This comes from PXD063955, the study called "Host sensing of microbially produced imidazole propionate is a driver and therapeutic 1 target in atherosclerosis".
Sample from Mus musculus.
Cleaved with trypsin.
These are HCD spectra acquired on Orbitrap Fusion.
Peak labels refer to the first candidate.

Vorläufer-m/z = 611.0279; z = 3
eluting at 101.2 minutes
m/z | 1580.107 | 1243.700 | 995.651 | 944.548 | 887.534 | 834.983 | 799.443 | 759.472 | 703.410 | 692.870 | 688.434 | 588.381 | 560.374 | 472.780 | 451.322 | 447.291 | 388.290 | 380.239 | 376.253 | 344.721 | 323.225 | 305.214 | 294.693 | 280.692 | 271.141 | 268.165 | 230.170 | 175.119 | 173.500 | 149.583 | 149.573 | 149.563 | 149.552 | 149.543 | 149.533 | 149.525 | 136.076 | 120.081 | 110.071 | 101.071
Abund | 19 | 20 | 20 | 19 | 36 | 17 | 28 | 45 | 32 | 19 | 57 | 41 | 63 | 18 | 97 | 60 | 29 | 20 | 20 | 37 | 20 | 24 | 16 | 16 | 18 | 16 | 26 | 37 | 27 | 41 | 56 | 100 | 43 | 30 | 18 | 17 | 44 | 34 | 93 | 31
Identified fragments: y1 +K[TMTpro] (451.322); y2 +H (588.381); y2 2+ (294.693); y3 +D (703.410); y5 +LQ (944.548); y5 2+ (472.780); b1 +[TMTpro]-A (376.253); b2 +A (447.291); b3 +L (560.374); b4 +Q (688.434); b5 +A (759.472); b6 +Q (887.534); b9 +LQD (1243.700); imm. Q (101.071); imm. H (110.071); cleaved tag (305.214)
Rank 1: [TMTpro]-AALQAQLQDHK[TMTpro]
Confidence: 99%
Modified residues: a TMTpro tag on the N-terminus and a TMTpro tag on K11 | Chemical formula: C68[13C]14H137N19[15N]4O23 | Calculated mass: 1830.0609 Da | Mass error: +0.5 ppm | Intensity explained: 48% | Taxon: Mus musculus | Neutral mass: 1830.062 Da